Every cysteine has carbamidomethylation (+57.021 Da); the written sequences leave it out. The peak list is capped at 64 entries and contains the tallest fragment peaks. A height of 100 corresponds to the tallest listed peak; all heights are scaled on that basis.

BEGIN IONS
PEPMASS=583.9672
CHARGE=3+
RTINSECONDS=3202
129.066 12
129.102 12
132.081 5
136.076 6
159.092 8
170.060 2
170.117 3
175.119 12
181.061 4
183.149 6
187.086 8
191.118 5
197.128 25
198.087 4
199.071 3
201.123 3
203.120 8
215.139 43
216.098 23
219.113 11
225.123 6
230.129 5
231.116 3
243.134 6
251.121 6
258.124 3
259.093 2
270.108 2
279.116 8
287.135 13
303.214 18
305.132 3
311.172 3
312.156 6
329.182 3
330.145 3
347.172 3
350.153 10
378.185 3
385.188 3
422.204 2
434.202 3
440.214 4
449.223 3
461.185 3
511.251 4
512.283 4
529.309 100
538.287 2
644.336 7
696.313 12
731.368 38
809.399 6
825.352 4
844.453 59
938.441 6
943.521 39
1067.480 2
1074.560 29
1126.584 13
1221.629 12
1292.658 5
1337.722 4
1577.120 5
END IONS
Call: EISQAFMVLSDPEKR (confidence 0.99)
Modified residues: none; Error: +1.7 ppm; Backbone bonds with an ion: 11 of 14; Protein: Putative hsp40, subfamily A, members 1,2,4 (G4V805); Location: 47-61; Species: Schistosoma mansoni; Neutral mass: 1748.880 Da; Residues the ladder does not order: E1-I2, S3-Q4, P12-E13
Ions assigned:
y4+ 529.309
y7+ 844.453
a2+ 215.139
y8+ 943.521
y6+ 731.368
y9+ 1074.560
int SQ 216.098
y2+ 303.214
int SQA 287.135
y1+ 175.119
y10+ 1221.629
int AF 219.113
int AFM 350.153
int FM 279.116
int MV-CO 203.120
y5+ 644.336
b2-H2O+ 225.123
int FM-CO 251.121
b3-H2O+ 312.156
b2+ 243.134
y11+ 1292.658
int AF-CO 191.118
b5-H2O+ 511.251
b4-H2O+ 440.214
int SQ-H2O 198.087
y4-NH3+ 512.283
int MV 231.116
int AFMV 449.223
int SQAF 434.202
int ISQ 329.182
int ISQ-H2O 311.172
int IS 201.123
int QAF 347.172
int FMV 378.185

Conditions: Source species: Schistosoma mansoni. Conditions of this sample: material: esophageal fragment; time: adult, 45 days after mouse infection. Protease used: trypsin.